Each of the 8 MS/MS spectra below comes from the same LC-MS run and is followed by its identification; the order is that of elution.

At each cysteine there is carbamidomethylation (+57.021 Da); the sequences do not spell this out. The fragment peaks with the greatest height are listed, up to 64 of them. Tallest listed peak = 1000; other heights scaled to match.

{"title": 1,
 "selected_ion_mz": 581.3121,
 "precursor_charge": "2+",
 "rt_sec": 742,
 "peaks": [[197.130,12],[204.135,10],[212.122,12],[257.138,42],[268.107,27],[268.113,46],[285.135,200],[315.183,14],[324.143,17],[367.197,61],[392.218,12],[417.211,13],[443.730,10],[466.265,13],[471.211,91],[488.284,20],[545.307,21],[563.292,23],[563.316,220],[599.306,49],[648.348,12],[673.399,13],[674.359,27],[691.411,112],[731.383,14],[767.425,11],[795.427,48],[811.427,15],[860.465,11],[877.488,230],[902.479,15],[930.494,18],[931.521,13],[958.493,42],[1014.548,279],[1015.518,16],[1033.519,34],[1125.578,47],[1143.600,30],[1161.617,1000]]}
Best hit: FHWKPVYGK (confidence 99%)
Error: -3.0 ppm
Matched intensity: 86%
From protein: Catalase (Amuc_2070, B2UPA8)
Location: 289-297
Measured neutral mass: 1160.610 Da
Ion assignments:
204.135	y2
257.138	a2
285.135	b2
324.143	int. HW
367.197	y3
417.211	int. PVYG
466.265	y4
471.211	b3
488.284	int. KPVY
563.316	y5
599.306	b4
691.411	y6
795.427	b6
860.465	y7-NH3
877.488	y7
930.494	a7
958.493	b7
1014.548	y8
1015.518	b8
1161.617	p

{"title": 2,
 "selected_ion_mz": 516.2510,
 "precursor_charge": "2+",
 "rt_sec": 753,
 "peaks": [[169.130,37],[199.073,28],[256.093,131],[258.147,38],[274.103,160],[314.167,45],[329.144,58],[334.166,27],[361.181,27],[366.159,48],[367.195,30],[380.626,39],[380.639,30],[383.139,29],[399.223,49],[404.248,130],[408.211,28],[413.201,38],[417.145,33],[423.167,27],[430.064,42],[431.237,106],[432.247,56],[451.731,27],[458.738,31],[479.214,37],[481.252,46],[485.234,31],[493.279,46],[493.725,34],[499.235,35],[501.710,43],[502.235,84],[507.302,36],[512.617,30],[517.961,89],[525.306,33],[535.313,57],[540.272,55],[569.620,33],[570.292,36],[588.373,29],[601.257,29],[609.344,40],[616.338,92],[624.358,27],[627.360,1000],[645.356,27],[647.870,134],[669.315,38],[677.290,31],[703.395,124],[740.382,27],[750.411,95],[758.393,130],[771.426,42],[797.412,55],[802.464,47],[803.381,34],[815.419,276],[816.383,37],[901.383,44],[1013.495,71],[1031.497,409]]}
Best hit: DTGMPVFHK (confidence 99%)
Error: -3.1 ppm
Matched intensity: 49%
From protein: S-adenosylmethionine-dependent methyltransferase domain-containing protein (Amuc_1977, B2UNS4)
Location: 64-72
Measured neutral mass: 1030.487 Da
Ion assignments:
199.073	b2-H2O
256.093	b3-H2O
274.103	b3
408.211	y7 2+
431.237	y3
458.738	y8 2+
481.252	int. PVFH
601.257	b6
627.360	y5
758.393	y6
815.419	y7
1031.497	p

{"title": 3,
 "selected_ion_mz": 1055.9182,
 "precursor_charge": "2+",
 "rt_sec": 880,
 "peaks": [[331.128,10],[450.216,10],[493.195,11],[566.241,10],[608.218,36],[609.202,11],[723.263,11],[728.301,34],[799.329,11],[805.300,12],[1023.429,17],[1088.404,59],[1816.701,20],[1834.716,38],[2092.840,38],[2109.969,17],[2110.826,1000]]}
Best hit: FESEDGGTTVECAYDSMGR (confidence 90%)
Error: -1.8 ppm
Matched intensity: 93%
From protein: YD repeat protein (Amuc_1143, B2UR84)
Location: 1577-1595
Measured neutral mass: 2109.822 Da
Ion assignments:
450.216	y4
493.195	b4
608.218	b5
728.301	y6
799.329	y7
805.300	b8-H2O
1023.429	b10
1088.404	y9
1816.701	y17-H2O
1834.716	y17
2110.826	p

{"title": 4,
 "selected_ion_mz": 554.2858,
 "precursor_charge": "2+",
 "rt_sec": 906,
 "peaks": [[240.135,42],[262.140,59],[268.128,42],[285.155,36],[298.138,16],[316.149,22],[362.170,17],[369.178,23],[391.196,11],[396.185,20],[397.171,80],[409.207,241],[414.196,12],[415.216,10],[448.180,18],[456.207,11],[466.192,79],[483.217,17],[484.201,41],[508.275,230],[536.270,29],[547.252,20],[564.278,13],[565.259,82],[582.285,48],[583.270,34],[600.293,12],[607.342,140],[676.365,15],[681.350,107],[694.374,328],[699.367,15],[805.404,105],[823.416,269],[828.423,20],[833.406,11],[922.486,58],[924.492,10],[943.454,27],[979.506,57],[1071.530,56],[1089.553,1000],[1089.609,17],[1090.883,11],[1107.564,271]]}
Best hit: QGVESVVFDK (confidence 99%)
Error: -3.4 ppm
Matched intensity: 62%
From protein: Iron-containing alcohol dehydrogenase (Amuc_1911, B2UNK9)
Location: 58-67
Measured neutral mass: 1106.557 Da
Ion assignments:
262.140	y2
268.128	b3-NH3
285.155	b3
298.138	int. VES-H2O
316.149	int. VES
362.170	int. VFD
391.196	y3-H2O
396.185	b4-H2O
397.171	b4-NH3
409.207	y3
414.196	b4
415.216	int. VESV
483.217	b5-H2O
484.201	b5-NH3
508.275	y4
582.285	b6-H2O
583.270	b6-NH3
600.293	b6
607.342	y5
676.365	y6-H2O
681.350	b7-H2O
694.374	y6
699.367	b7
805.404	y7-H2O
823.416	y7
828.423	b8-H2O
922.486	y8
943.454	b9-H2O
979.506	y9
1107.564	p

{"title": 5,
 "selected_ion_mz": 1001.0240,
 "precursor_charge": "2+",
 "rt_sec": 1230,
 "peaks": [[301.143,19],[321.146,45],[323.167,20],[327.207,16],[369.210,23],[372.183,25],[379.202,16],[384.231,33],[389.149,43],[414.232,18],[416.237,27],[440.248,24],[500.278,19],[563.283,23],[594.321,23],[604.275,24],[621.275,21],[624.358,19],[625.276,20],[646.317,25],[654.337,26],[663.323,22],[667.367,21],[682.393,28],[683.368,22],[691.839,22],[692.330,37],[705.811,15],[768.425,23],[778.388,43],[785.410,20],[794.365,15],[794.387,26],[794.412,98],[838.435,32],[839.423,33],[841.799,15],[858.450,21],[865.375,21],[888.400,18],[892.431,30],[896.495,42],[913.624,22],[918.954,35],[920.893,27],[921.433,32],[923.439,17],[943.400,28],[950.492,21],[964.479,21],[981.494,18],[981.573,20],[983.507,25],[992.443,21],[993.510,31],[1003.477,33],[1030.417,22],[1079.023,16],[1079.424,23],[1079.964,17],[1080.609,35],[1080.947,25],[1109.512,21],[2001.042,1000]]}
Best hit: LNVSPLGSGAIAGSTICLDR (confidence 90%)
Error: -1.3 ppm
Matched intensity: 49%
From protein: Argininosuccinate lyase (argH, B2UQD9)
Location: 190-209
Measured neutral mass: 2000.033 Da
Ion assignments:
327.207	b3
414.232	b4
768.425	b8
785.410	y16-H2O 2+
794.412	y16 2+
896.495	b10
921.433	y8
1080.609	b12
2001.042	p

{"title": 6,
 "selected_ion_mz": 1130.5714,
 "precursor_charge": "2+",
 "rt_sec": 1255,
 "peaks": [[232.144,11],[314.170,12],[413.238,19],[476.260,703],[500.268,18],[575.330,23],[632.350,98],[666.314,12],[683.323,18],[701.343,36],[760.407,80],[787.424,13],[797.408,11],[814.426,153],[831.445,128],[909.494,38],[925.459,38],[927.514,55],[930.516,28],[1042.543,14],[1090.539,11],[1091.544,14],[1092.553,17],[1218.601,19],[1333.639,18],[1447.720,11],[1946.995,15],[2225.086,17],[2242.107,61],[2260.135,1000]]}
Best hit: LAEVSSNIIDQCVAQGVPFGR (confidence 99%)
Error: -1.6 ppm
Matched intensity: 94%
From protein: succinate dehydrogenase (Amuc_0985, B2UQS9)
Location: 124-144
Measured neutral mass: 2259.128 Da
Ion assignments:
232.144	y2
314.170	b3
413.238	b4
476.260	y4
500.268	b5
575.330	y5
632.350	y6
683.323	b7-H2O
701.343	b7
760.407	y7
797.408	b8-NH3
814.426	b8
831.445	y8
909.494	b9-H2O
927.514	b9
930.516	y9
1042.543	b10
1090.539	y10
1091.544	y10 isotope
1092.553	y10 2nd isotope
1218.601	y11
1333.639	y12
1946.995	y18
2260.135	p

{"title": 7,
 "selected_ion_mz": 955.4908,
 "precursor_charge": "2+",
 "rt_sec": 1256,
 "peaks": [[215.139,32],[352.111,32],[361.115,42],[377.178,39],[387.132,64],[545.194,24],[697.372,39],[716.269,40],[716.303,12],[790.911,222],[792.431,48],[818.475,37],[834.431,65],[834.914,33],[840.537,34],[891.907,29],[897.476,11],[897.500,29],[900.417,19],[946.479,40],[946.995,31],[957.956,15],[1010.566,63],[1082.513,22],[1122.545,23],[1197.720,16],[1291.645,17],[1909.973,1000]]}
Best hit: ELSPECAIISISALHNR (confidence 90%)
Error: -3.0 ppm
Matched intensity: 79%
From protein: Small ribosomal subunit biogenesis GTPase RsgA (rsgA, B2UNU0)
Location: 171-187
Measured neutral mass: 1908.967 Da
Ion assignments:
215.139	a2
387.132	int. PEC
697.372	y6
716.303	b6
790.911	y14 2+
834.431	y15 2+
897.500	y8
900.417	b8
946.479	p-H2O 2+
946.995	p-NH3 2+
1010.566	y9
1082.513	b10-H2O
1909.973	p

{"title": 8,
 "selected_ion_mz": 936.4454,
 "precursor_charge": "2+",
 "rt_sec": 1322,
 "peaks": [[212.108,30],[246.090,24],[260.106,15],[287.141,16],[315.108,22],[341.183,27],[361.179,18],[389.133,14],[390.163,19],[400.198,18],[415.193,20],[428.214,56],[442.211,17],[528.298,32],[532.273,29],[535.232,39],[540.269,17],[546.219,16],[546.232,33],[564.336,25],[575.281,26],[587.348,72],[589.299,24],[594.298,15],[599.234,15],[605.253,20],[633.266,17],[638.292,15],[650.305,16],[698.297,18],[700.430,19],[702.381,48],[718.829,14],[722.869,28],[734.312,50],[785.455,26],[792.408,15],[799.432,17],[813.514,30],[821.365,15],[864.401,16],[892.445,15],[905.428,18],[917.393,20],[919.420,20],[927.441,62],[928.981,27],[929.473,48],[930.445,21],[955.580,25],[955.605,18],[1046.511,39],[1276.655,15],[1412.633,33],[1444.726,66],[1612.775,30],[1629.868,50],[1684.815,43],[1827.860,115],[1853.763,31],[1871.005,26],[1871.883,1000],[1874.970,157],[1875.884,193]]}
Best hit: GMAQFYQACLGLDELR (confidence 90%)
Error: +3.0 ppm
Matched intensity: 40%
From protein: Beta-lactamase (Amuc_0106, B2ULQ7)
Location: 256-271
Measured neutral mass: 1870.876 Da
Ion assignments:
260.106	b3
532.273	y4
535.232	b5
698.297	b6
702.381	y6
927.441	p-H2O 2+
1612.775	y13
1871.883	p

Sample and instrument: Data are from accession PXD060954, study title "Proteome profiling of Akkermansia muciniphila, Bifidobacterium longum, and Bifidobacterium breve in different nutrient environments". The sample material stems from Akkermansia muciniphila ATCC BAA-835. Sample conditions: strain: ATCC BAA-835; treatment: monoculture; medium: BHI base medium; material: cell pellet; time: 24 h. Enzymatic digestion was performed using trypsin. Data were collected on timsTOF Pro.